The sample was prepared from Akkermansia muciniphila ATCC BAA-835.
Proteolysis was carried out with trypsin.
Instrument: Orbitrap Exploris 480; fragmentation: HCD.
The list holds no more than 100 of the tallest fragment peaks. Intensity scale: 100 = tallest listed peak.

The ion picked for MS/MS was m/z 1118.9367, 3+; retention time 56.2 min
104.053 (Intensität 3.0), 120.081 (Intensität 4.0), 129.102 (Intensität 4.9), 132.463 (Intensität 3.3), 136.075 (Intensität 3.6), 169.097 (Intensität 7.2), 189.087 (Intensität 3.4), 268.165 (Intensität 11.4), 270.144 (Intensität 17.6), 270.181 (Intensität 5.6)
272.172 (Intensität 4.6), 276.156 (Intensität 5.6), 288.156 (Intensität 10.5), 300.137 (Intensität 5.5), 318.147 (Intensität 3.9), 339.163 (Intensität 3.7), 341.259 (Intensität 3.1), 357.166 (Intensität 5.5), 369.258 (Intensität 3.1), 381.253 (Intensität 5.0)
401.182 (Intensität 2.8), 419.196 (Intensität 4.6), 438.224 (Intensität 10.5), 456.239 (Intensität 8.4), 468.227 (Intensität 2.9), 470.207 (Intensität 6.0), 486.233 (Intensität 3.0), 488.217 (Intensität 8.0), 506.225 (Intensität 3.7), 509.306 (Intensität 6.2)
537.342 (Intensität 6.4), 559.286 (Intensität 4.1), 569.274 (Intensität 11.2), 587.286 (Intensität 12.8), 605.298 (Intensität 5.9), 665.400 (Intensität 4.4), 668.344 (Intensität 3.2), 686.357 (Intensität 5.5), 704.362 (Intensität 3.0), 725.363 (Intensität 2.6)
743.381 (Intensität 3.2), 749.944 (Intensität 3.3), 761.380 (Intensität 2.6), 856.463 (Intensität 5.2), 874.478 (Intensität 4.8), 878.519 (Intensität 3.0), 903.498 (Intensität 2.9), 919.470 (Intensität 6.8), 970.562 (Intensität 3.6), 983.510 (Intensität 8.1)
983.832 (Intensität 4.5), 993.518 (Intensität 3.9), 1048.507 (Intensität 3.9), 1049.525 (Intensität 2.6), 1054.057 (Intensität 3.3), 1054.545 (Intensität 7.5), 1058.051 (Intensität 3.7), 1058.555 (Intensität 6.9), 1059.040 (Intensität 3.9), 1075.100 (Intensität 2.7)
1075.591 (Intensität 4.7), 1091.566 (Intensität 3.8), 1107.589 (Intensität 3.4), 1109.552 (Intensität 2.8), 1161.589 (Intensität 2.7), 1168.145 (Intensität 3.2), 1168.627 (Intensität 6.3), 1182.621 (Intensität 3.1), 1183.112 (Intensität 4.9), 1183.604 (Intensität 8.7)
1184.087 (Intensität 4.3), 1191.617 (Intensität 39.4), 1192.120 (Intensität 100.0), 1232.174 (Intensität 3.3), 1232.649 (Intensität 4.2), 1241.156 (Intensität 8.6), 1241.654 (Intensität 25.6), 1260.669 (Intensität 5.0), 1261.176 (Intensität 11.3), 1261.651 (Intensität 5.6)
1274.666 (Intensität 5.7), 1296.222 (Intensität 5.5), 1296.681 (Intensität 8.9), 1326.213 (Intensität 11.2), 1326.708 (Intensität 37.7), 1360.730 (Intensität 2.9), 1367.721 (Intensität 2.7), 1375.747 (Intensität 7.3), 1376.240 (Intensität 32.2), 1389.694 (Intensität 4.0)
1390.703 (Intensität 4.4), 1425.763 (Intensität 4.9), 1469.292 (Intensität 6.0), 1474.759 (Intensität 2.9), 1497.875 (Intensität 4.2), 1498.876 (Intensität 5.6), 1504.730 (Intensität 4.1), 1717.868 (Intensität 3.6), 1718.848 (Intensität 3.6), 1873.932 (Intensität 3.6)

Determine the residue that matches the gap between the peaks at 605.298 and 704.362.
Spacing 99.064 -> valine (V), residue mass 99.068.

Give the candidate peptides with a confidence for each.
TSVMSVVGLVPAVLQGVNVDDLLEGARLMDEK (good, 90%)

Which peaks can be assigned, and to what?
y2+ = 276.156, y8+ = 919.470, y9+ = 1048.507, y10+ = 1161.589, y11+ = 1274.666, y12+ = 1389.694, y13+ = 1504.730, y15+ = 1717.868, y17+ = 1873.932, y19++ = 1058.051, y20++ = 1107.589, y22++ = 1191.617, y23++ = 1241.156, y25++ = 1326.213, y26++ = 1375.747, b2+ = 189.087, b3+ = 288.156, b4+ = 419.196, b5+ = 506.225, b6+ = 605.298, b7+ = 704.362, b8+ = 761.380, b9+ = 874.478, b27++ = 1360.730, y1-H2O+ = 129.102, y19-NH3++ = 1049.525, y22-H2O++ = 1182.621, y22-NH3++ = 1183.112, y23-H2O++ = 1232.174, y23-NH3++ = 1232.649, b3-H2O+ = 270.144, b4-H2O+ = 401.182, b5-H2O+ = 488.217, b6-H2O+ = 587.286, b7-H2O+ = 686.357, b8-H2O+ = 743.381, b9-H2O+ = 856.463, VPA internal = 268.165, VGL internal = 270.181, SVM-H2O internal = 300.137, SVM internal = 318.147, LVPA internal = 381.253, PAVLQ internal = 509.306, imm. M = 104.053, y19++ isotope = 1058.555, y22-NH3++ isotope = 1183.604, y22++ isotope = 1192.120, y12+ isotope = 1390.703

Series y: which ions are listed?
y2, y8, y9, y10, y11, y12, y13, y15, y17, y19, y20, y22, y23, y25 and y26.